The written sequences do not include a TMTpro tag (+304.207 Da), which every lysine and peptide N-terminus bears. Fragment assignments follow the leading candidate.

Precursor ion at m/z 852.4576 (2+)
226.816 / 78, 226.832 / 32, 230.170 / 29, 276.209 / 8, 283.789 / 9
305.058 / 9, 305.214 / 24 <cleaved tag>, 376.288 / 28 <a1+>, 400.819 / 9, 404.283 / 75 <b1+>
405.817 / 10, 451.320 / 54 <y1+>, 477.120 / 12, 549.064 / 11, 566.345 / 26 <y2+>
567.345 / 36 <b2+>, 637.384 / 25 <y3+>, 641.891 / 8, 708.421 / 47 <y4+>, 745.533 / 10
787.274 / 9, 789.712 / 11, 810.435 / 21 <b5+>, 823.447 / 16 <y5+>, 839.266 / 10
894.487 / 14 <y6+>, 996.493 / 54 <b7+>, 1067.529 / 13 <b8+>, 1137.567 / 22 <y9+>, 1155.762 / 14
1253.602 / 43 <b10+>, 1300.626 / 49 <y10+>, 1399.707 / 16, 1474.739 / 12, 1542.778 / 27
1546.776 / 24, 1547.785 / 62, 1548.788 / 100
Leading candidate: VYGGEADAADK
Estimated probability: 0.99
Elemental formula: C62[13C]14H120N14[15N]4O25; Monoisotopic mass: 1702.9023 Da; Explained intensity: 52%; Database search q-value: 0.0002

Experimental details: Enzymatic digestion was performed using trypsin. Instrument for these spectra: Orbitrap Fusion Lumos.